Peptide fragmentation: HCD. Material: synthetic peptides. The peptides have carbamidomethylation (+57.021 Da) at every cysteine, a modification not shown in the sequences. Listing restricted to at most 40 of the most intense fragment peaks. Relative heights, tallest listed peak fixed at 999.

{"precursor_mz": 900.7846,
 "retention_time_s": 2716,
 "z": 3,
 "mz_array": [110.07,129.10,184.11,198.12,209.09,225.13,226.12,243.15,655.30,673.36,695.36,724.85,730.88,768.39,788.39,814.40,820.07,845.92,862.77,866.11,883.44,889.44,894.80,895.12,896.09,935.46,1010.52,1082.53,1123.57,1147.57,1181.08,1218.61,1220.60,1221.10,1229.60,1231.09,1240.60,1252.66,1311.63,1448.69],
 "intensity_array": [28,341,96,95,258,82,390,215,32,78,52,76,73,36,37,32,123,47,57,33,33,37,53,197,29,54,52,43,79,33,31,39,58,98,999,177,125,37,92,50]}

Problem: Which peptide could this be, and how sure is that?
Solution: NKPDSNQLILEHAGTFFDEIQQR (99%)

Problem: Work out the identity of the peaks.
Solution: H immonium = 110.07, b2-H2O = 225.13, b2-NH3 = 226.12, b2 = 243.15, internal PDSNQL = 655.30, y5 = 673.36, b12++ = 695.36, y12++ = 724.85, b13++ = 730.88, y6 = 788.39, y21+++ = 820.07, y14++ = 845.92, y22+++ = 862.77, b16++ = 883.44, precursor-NH3+++ = 895.12, y7 = 935.46, b9 = 1010.52, y8 = 1082.53, y19++ = 1123.57, y20++ = 1181.08, y21-H2O++ = 1220.60, y21-NH3++ = 1221.10, y21++ = 1229.60, y10 = 1240.60, b11 = 1252.66, y11 = 1311.63, y12 = 1448.69